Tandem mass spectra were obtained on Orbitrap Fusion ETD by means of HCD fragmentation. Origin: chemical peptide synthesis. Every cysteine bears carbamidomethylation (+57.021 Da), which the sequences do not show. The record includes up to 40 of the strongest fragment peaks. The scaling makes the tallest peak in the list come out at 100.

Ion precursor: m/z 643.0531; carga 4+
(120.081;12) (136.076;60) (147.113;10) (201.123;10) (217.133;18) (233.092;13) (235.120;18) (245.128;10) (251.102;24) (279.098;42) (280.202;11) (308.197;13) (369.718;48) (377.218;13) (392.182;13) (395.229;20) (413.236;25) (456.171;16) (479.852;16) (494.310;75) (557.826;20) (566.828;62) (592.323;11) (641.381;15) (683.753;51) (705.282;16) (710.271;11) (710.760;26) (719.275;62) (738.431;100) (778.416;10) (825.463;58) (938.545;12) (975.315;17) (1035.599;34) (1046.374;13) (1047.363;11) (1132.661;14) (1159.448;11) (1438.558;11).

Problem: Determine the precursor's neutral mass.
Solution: It is 2568.183 Da, since (m/z − 1.00728) × 4 gives that value.

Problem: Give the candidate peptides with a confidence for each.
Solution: YDLANQDHM(ox)M(ox)DAPPLSPFPHIK [99%]

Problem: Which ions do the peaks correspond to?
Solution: 147.113 [y1]; 494.310 [y4]; 641.381 [y5]; 738.431 [y6]; 369.718 [y6(2+)]; 825.463 [y7]; 413.236 [y7(2+)]; 938.545 [y8]; 1035.599 [y9]; 1132.661 [y10]; 566.828 [y10(2+)]; 279.098 [b2]; 392.182 [b3]; 683.753 [b11(2+)]; 719.275 [b12(2+)]; 557.826 [y10-18(2+)]; 710.271 [b12-18(2+)]; 710.760 [b12-17(2+)]; 251.102 [a2]; 201.123 [internal LS]; 217.133 [internal PF-28]; 235.120 [internal PH]; 245.128 [internal PF]; 308.197 [internal PPL]; 395.229 [internal PPLS]; 592.323 [internal PFPHI]; 120.081 [immonium F]; 136.076 [immonium Y]

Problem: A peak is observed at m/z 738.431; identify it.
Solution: Ion y6 is the peak at m/z 738.431: the last 6 residues (PFPHIK), charge 1+.

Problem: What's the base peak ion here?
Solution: The peak at m/z 738.431 is the ion y6, which here means the last 6 residues (PFPHIK), charge 1+.